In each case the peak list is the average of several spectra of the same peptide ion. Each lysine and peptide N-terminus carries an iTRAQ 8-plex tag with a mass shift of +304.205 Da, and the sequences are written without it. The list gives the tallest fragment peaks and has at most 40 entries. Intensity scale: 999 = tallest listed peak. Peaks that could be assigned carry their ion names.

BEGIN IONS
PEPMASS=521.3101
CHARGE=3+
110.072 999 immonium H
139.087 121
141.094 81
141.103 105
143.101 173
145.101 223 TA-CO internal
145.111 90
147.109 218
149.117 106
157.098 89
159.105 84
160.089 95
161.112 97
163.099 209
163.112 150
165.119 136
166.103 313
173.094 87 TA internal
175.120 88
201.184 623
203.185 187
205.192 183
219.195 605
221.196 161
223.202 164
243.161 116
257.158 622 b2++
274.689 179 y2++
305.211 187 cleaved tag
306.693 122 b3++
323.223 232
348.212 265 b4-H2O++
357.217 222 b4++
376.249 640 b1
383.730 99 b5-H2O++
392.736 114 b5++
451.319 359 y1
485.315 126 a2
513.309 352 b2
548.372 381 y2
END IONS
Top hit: AHVTAETPK
Certainty: 99%
Calculated mass: 1560.9085 Da | Backbone bonds with an ion: 7 of 8 | Protein match: Toxin-antitoxin biofilm protein TabA (tabA, P0AF96) | Taxon: Escherichia coli

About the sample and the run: The sample was taken from Escherichia coli. Fragmentation = HCD.